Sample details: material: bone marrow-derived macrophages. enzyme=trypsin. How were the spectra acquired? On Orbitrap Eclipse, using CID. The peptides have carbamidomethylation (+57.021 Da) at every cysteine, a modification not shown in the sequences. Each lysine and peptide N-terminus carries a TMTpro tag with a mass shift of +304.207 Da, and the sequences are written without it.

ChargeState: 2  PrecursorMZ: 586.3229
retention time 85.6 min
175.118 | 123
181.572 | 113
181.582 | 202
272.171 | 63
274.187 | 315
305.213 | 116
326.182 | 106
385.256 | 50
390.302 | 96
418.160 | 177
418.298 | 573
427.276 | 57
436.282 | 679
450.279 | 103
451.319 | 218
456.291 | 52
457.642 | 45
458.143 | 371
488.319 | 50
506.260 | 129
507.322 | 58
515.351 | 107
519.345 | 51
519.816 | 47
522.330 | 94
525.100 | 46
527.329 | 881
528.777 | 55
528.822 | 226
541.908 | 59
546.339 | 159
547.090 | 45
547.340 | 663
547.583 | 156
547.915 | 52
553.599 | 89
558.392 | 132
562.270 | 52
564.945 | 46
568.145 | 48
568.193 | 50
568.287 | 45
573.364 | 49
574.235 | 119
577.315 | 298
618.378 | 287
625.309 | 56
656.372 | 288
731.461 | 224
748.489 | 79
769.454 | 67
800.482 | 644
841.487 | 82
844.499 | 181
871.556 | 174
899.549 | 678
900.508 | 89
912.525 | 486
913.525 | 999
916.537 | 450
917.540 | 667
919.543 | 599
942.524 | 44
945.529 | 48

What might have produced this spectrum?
{"LEALS[Phospho]VR": "99%"}

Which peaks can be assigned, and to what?
175.12 [y1] | 274.19 [y2] | 305.21 [cleaved tag] | 390.30 [a1] | 418.30 [b1] | 456.29 [y4-H3PO4] | 519.35 [a2] | 527.33 [y5-H3PO4] | 547.34 [b2] | 577.32 [prec-H2O++] | 618.38 [b3] | 625.31 [y5] | 656.37 [y6-H3PO4] | 731.46 [b4] | 800.48 [b5-H3PO4] | 899.55 [b6-H3PO4]